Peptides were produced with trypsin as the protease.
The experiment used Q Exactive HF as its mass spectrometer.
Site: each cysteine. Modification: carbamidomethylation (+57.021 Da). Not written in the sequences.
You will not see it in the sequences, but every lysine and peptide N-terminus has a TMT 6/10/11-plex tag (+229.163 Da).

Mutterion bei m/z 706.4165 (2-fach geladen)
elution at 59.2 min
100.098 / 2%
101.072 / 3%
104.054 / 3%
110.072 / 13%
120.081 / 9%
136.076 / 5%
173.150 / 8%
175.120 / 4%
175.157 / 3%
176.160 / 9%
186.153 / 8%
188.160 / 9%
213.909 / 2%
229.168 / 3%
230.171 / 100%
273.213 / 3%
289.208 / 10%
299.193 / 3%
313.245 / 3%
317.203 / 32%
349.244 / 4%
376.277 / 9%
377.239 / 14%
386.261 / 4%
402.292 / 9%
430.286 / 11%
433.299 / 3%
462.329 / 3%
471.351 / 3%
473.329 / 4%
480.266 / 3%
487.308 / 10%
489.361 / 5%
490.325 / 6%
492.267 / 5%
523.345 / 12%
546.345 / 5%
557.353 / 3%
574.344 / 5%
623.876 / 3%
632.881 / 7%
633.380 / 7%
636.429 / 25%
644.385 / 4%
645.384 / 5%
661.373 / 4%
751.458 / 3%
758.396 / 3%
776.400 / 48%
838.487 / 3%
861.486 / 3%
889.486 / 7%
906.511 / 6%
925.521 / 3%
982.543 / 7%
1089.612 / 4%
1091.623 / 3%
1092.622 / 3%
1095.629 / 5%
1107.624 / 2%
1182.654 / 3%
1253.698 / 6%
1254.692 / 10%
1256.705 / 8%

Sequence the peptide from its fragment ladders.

From precursor m/z 706.4165 and charge 2+, the neutral mass comes to 1410.818 Da.

Start at 19.018 (water plus a proton) and follow the y series from the C-terminus:
y2 523.345: +504.327 = perhaps F + K(+229.16) (order unknown)
y3 636.429: +113.084 = L/I
y4 751.458: +115.029 = D
y5 838.487: +87.029 = S
y6 925.521: +87.034 = S
y7 982.543: +57.022 = G
y8 1095.629: +113.086 = L/I
Mass difference, last y ion to MH+: 316.20 = S with the terminal +229.16

Starting from a proton (1.007), the b series reads from the N-terminus:
b1 317.203: +316.196 = S with the terminal +229.16
b2 430.286: +113.083 = L/I
b3 487.308: +57.022 = G
b4 574.344: +87.036 = S
b5 661.373: +87.029 = S
b6 776.400: +115.027 = D
b7 889.486: +113.086 = L/I
Remaining mass between the last b ion and MH+ - H2O: 504.33 = perhaps F + K(+229.16) (order unknown)

Partial sequence: SLGSSDL<504.327>. L stands for leucine or isoleucine, which have the same mass.

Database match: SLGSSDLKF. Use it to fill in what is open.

K[TMT6plex]F weighs 504.326, for the gap of 504.327.
Its calculated mass is 1410.812 Da, and the precursor gives 1410.818.

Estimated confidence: secure, 99%
Fragment ions: imm F at 120.081, cleaved tag at 230.171, a1 at 289.208, b1 at 317.203, a2 at 402.292, b2 at 430.286, b3 at 487.308, y2 at 523.345, a4 at 546.345, b4 at 574.344, b8++ at 623.876, a5 at 633.380, y3 at 636.429, b5 at 661.373, y4 at 751.458, b6-H2O at 758.396, b6 at 776.400, y5 at 838.487, a7 at 861.486, b7 at 889.486, y6 at 925.521, y7 at 982.543, y8 at 1095.629